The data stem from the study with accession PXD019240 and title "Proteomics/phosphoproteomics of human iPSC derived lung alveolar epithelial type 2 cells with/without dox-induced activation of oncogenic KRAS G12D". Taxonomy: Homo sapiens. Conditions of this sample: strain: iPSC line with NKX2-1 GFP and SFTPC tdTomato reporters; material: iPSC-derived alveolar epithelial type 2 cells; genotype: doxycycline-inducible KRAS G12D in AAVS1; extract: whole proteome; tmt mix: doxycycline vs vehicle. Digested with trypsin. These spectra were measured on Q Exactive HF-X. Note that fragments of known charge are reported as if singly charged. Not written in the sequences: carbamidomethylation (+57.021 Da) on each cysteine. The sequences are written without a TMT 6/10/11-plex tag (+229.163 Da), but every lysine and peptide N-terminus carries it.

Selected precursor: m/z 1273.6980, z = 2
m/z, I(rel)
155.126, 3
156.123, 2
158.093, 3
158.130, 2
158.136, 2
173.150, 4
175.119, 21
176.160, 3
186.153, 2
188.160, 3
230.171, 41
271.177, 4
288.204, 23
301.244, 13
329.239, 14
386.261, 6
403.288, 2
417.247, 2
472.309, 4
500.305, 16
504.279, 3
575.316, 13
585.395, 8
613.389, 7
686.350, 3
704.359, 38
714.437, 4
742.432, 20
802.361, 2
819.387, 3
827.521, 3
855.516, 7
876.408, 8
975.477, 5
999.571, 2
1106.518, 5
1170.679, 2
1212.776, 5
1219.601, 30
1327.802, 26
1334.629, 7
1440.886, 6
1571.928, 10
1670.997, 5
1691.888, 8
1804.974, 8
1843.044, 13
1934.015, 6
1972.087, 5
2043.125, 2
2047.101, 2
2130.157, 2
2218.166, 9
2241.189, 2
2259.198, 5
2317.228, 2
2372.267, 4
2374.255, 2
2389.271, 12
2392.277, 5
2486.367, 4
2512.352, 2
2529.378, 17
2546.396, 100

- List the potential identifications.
  VGNIEIKDLMVGDEASELR (99%)

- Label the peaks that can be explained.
  175.119 [y1]; 288.204 [y2]; 417.247 [y3]; 504.279 [y4]; 575.316 [y5]; 704.359 [y6]; 819.387 [y7]; 876.408 [y8]; 975.477 [y9]; 1106.518 [y10]; 1219.601 [y11]; 1334.629 [y12]; 1691.888 [y13]; 1804.974 [y14]; 1934.015 [y15]; 2047.101 [y16]; 2218.166 [y18]; 329.239 [b1]; 386.261 [b2]; 500.305 [b3]; 613.389 [b4]; 742.432 [b5]; 855.516 [b6]; 1212.776 [b7]; 1327.802 [b8]; 1440.886 [b9]; 1571.928 [b10]; 1670.997 [b11]; 1843.044 [b13]; 1972.087 [b14]; 2043.125 [b15]; 2130.157 [b16]; 2259.198 [b17]; 2372.267 [b18]; 158.093 [y1-17]; 271.177 [y2-17]; 686.350 [y6-18]; 802.361 [y7-17]; 2241.189 [b17-18]; 301.244 [a1]; 472.309 [a3]; 585.395 [a4]; 714.437 [a5]; 827.521 [a6]; 2546.396 [parent]; 230.171 [cleaved tag]

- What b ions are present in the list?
  b1, b2, b3, b4, b5, b6, b7, b8, b9, b10, b11, b13, b14, b15, b16, b17 and b18.

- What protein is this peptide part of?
  Actin-related protein 2 (ACTR2, P61160), residues 47 to 65.